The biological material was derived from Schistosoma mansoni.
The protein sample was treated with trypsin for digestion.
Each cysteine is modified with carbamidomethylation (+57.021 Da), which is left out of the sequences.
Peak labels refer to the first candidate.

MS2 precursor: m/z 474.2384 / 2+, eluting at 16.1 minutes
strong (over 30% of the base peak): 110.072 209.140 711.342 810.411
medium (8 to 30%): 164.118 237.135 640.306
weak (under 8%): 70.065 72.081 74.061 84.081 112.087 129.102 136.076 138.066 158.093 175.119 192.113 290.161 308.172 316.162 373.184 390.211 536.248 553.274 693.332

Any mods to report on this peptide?
No, none to report.

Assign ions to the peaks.
y7 (711.342), a2 (209.140), imm. H (110.072), y8 (810.411), b2 (237.135), y6 (640.306), b3-H2O (290.161), y7-H2O (693.332), y5 (553.274), y1 (175.119), y4 (390.211), imm. V (72.081), y1-NH3 (158.093), y5-NH3 (536.248), y4-NH3 (373.184), imm. T (74.061), y3-NH3 (316.162), b3 (308.172), imm. Y (136.076), imm. R-NH3 (112.087)

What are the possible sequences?
HVASYGTGR
Confidence: firm

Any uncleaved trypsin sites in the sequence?
No.

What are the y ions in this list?
y1, y4, y5, y6, y7 and y8.